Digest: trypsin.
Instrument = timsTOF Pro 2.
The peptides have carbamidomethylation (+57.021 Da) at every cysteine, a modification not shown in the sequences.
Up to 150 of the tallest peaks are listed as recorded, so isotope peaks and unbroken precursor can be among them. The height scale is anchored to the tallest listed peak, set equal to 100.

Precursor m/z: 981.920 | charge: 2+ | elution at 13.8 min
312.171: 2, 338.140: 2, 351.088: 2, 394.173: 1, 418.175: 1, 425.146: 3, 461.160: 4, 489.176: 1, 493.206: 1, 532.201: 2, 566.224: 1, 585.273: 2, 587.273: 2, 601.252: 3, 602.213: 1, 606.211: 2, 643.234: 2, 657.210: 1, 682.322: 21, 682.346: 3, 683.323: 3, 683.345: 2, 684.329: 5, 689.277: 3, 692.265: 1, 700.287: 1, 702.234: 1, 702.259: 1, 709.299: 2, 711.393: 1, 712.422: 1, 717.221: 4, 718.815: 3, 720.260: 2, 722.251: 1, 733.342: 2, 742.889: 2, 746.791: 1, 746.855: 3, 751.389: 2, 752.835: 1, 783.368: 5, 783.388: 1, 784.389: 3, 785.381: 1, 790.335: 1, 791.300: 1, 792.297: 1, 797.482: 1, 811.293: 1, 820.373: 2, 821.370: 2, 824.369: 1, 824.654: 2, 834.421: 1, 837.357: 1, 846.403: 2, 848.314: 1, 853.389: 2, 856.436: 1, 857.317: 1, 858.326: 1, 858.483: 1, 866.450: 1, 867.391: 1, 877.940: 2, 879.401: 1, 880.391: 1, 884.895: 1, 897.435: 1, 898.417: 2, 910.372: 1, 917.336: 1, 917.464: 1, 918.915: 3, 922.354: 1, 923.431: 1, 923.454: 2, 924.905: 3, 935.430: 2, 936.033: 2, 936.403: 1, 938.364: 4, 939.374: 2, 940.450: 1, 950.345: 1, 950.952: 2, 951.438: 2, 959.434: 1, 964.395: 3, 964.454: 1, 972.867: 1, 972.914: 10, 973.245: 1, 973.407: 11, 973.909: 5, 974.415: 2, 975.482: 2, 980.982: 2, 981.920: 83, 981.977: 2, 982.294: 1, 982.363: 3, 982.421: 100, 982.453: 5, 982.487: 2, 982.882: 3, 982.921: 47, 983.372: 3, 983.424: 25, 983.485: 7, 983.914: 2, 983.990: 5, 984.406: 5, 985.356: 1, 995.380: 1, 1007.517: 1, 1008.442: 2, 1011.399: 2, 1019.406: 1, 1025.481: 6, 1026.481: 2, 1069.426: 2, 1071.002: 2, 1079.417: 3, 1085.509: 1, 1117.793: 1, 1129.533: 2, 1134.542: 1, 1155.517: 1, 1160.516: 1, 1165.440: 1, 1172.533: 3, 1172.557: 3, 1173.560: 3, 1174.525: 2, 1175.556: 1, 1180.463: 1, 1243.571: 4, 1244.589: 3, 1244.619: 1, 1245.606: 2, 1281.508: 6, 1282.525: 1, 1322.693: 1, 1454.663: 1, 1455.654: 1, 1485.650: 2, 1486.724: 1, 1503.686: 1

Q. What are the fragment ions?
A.
  312.171 y2
  585.273 y5
  682.322 y6
  783.368 y7
  1025.481 y9
  1172.533 y10
  1243.571 y11
  867.391 y16²⁺
  924.905 y17²⁺
  461.160 b6
  720.260 b8
  791.300 b9
  938.364 b10
  1180.463 b12
  1281.508 b13
  879.401 y8-H2O
  880.391 y8-NH3
  1008.442 y9-NH3
  1155.517 y10-NH3
  1485.650 y13-NH3
  702.259 b8-H2O
  692.265 a8
  910.372 a10
  972.914 p-H2O²⁺
  981.920 p²⁺
  418.175 internal SCVA
  683.323 y6 iso1
  939.374 b10 iso1
  973.407 p-H2O²⁺ iso1
  973.909 p-H2O²⁺ iso2
  974.415 p-H2O²⁺ iso3
  1026.481 y9 iso1

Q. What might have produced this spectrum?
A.
1. GGDSGSCVAFQNTPGSEHR, probability 99%

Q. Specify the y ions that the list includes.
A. y2, y5, y6, y7, y9, y10, y11, y16 and y17.